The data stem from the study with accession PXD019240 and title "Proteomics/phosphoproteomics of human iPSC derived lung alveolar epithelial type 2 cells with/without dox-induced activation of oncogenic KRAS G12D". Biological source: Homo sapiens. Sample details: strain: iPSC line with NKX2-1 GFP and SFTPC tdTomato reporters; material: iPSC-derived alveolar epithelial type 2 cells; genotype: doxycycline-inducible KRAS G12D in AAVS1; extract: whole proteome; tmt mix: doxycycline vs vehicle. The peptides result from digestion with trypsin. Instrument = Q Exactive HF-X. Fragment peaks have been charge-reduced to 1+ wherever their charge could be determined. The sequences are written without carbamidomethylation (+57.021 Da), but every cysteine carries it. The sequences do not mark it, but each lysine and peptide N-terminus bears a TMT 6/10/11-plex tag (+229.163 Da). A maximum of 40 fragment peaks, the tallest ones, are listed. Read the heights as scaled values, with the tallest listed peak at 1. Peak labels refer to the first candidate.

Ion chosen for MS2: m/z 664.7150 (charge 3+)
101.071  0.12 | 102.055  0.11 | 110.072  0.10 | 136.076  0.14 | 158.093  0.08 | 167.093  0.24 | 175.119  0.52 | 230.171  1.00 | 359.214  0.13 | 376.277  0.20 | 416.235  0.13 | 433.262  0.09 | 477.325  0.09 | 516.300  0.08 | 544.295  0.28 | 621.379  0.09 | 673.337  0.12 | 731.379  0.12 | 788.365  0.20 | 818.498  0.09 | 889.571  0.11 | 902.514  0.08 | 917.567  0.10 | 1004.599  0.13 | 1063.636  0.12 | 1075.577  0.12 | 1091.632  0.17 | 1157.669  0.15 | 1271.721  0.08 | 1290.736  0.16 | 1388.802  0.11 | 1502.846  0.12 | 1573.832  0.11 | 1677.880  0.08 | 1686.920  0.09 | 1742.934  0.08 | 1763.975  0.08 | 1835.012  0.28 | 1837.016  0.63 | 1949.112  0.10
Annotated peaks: y1 +R 175.119; y10 1075.577; b3 +ACK 818.498; b4 +V 917.567; b5 +S 1004.599; b6 +S 1091.632; b9 +PTV 1388.802; b10 +N 1502.846; y1-NH3 158.093; b8-H2O 1271.721; b12-H2O 1686.920; a4 889.571; a6 1063.636; intact tag 230.171
Candidates:
#1 ACKVSSPTVNTTLR: near certain
Error: -0.4 ppm; Explained intensity: 41%; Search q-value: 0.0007; From protein: Kinesin light chain 4 (KLC4, Q9NSK0); Protein positions: 455-468; Organism: Homo sapiens; Neutral mass: 1991.123 Da